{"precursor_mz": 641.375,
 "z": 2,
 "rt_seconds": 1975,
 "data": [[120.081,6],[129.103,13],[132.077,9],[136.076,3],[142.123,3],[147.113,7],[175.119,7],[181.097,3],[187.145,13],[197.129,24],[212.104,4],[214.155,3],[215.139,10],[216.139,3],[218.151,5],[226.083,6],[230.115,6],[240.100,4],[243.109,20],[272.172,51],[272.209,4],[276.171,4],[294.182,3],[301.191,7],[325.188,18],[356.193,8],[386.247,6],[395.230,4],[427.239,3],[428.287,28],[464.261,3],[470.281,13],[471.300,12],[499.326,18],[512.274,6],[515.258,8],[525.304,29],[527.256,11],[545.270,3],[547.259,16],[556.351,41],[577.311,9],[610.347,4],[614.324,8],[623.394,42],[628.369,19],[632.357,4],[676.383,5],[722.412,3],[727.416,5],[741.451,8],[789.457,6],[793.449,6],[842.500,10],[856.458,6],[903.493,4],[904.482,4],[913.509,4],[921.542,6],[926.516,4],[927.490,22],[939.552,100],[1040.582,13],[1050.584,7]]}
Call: LTQPTLEAPLAK
Reliability: 99%
Not ruled out: none
Mods: none
Calculated mass: 1280.7340 Da
Cleavages seen: 9 of 11
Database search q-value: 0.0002
Observed mass: 1280.735 Da
Ions assigned:
y1-H2O 129.103
y1 147.113
a2 187.145
b2-H2O 197.129
int. TQ-H2O 212.104
b2 215.139
y2 218.151
int. TQ 230.115
b3-H2O 325.188
y4 428.287
y9 2+ 470.281
y5 499.326
int. PTLEA 512.274
y10-H2O 2+ 525.304
y6 628.369
y7 741.451
y8 842.500
y9-H2O 921.542
y9 939.552
y10-NH3 1050.584

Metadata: Protease used: trypsin. Spectra were acquired by HCD fragmentation; the instrument was LTQ Orbitrap Elite.